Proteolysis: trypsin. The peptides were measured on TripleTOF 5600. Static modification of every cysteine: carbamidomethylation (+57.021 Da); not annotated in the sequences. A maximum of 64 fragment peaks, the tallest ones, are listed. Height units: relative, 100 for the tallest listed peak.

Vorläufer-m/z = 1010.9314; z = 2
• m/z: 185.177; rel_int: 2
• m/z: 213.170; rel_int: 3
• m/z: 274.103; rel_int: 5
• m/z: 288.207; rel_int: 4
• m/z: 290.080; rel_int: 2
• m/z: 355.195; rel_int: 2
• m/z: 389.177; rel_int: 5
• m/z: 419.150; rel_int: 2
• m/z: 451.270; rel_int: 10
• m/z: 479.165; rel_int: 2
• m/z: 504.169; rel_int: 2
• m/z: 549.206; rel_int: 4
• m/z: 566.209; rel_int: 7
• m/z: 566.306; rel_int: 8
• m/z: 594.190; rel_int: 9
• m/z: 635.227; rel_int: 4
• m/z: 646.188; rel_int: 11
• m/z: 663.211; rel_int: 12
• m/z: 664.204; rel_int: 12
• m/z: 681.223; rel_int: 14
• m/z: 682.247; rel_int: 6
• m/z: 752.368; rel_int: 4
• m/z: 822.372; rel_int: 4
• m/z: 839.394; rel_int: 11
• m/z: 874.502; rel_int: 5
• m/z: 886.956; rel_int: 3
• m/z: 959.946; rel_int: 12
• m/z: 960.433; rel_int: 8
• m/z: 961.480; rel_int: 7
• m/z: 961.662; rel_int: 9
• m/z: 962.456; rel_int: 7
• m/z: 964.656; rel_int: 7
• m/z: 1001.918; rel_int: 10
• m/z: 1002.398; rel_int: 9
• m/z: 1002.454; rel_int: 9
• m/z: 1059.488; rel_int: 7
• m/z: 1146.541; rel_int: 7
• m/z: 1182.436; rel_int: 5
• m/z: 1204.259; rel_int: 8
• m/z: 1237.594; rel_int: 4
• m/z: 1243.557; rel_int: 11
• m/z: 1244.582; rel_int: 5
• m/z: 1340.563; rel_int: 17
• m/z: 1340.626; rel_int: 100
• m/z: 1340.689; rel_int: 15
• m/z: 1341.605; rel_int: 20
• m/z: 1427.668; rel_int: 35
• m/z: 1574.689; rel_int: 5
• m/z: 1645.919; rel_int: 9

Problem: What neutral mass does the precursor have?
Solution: 2019.848 Da. Working: subtract the proton mass 1.00728 from the m/z, then multiply by 2.

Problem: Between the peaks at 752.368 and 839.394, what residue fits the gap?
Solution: The match is serine (S): gap 87.026, residue mass 87.032.

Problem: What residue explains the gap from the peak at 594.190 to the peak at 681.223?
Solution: Observed 87.033, residue mass 87.032, matched to serine (S).

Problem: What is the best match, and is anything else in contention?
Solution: CDNGFSPPSGYSWDYLR - confident

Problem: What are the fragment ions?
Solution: 1340.626 -> y11; 1427.668 -> y12; 681.223 -> b6; 663.211 -> b6-H2O; 664.204 -> b6-NH3; 1243.557 -> y10; 839.394 -> y6; 451.270 -> y3; 1001.918 -> prec-H2O 2+; 1002.398 -> prec-NH3 2+; 594.190 -> b5; 1002.454 -> y7; 1059.488 -> y8; 1146.541 -> y9; 389.177 -> internal GFSP; 1182.436 -> b11; 1574.689 -> y13; 288.207 -> y2; 752.368 -> y5; 822.372 -> y6-NH3

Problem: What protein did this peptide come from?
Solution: Complement factor H (Cfh, P06909), residues 357 to 373 (other genes whose proteins hold it: 1).